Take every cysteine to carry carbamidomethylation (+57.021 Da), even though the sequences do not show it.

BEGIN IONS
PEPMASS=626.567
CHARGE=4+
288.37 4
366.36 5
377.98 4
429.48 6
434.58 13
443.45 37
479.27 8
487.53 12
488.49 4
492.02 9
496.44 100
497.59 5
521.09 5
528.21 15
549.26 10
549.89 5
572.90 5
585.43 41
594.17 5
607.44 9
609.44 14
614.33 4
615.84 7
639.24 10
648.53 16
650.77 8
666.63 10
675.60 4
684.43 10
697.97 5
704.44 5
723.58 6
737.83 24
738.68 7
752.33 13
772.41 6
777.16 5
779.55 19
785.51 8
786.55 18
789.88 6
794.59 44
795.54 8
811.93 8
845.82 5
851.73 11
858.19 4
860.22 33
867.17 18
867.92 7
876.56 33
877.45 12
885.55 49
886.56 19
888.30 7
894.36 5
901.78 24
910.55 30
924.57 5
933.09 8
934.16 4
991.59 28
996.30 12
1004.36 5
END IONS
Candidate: HDIICIEDLVHEIMTVGPHFK (confident, 99%)
Modified residues: only the fixed ones
Intensity explained: 39%
Bond coverage: 14 of 20
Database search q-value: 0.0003
Order taken from the database: H1-I4, H11-E12, P18-F20
Identified fragments: b4 = 479.27; y4 = 528.21; y5 = 585.43; b15+++ = 607.44; b5 = 639.24; y11++ = 648.53; y6 = 684.43; y12++ = 697.97; b12++ = 737.83; b6 = 752.33; y7 or b13-H2O++ = 785.51; b20+++ = 786.55; b13++ = 794.59; y14++ = 811.93; b14++ = 860.22; y15++ = 876.56; b15++ = 910.55; y16++ = 933.09; b8 = 996.30

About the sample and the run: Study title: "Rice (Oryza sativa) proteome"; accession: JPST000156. Source species: Oryza sativa. Protease for the digest: trypsin. Data were collected on LTQ Orbitrap. Fragment masses are of low resolution, good to about 0.5 m/z.